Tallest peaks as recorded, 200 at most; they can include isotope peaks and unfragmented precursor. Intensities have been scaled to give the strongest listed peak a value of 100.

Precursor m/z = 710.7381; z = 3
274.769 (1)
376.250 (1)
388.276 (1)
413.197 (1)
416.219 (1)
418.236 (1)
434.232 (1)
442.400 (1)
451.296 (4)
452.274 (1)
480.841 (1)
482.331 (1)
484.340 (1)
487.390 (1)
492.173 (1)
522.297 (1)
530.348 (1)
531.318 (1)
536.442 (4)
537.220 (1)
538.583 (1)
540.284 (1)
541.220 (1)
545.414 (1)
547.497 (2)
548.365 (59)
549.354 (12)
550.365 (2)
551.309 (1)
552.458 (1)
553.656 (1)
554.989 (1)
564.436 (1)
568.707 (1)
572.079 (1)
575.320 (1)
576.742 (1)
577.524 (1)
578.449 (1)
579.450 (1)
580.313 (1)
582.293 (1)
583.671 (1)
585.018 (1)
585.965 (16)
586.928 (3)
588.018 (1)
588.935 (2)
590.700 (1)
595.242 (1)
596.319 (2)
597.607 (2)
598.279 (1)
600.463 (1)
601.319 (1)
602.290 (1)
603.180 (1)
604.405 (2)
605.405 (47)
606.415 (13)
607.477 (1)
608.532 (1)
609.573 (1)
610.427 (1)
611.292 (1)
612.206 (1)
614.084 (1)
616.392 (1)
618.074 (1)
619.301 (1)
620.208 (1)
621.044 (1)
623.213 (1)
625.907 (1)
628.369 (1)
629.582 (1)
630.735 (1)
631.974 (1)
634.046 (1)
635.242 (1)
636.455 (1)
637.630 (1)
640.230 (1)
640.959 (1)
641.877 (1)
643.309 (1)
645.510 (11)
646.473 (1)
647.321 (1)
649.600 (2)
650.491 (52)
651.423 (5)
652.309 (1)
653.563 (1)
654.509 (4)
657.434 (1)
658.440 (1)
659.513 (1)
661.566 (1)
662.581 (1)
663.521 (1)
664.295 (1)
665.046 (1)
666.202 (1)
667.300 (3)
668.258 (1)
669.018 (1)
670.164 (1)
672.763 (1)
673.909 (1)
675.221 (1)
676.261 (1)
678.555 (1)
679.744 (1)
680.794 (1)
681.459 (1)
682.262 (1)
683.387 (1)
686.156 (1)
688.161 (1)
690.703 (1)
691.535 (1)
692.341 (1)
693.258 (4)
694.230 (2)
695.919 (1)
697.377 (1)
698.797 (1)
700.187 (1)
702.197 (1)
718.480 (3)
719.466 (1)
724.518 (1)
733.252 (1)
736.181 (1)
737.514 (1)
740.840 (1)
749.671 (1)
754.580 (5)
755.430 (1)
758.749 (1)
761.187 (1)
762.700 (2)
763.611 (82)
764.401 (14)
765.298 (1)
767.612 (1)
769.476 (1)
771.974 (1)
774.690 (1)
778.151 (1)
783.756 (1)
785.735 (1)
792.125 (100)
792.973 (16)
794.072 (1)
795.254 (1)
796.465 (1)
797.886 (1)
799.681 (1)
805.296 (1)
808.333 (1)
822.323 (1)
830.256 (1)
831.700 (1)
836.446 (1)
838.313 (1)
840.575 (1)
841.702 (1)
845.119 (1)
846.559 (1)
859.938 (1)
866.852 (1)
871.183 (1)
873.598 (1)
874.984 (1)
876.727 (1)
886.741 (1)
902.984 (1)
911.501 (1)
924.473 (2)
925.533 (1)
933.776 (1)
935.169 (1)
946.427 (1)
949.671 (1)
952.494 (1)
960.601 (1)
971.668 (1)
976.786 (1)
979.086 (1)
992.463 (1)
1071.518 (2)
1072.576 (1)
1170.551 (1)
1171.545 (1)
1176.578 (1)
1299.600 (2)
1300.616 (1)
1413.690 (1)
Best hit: (+304.21)-VDFEEFVELIGPK(+304.21) [0.99]
Mods: a TMTpro tag on the N-terminus and a TMTpro tag on K13
Molecular formula: C88[13C]14H158N16[15N]4O28
Monoisotopic mass: 2129.1906 Da
Precursor error: +0.9 ppm
Matched intensity: 23%
Bonds covered: 7 of 12
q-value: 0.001
Fragment assignments: y2 at 548.365 | y3 at 605.405 | y4 at 718.480 | y6 at 960.601 | y7++ at 530.348 | b5 at 924.473 | b6 at 1071.518 | b7 at 1170.551 | b8 at 1299.600 | y3 13C at 606.415 | b7 13C at 1171.545 | b8 13C at 1300.616

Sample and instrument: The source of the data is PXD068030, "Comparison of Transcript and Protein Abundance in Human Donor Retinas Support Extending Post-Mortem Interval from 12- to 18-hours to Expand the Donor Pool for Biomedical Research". Source species: Homo sapiens. Retina punches were lysed in SDS/TEAB by bead beating and sonication, then S-Trap trypsin digested and TMTpro 16-plex labelled. The mixture was split into 20 online high-pH fractions, then run on low-pH 140-min RP LC on an Orbitrap Eclipse with SPS-MS3. Digestion enzyme: trypsin. The peptide ions were fragmented by CID; the mass spectrometer was Orbitrap Eclipse.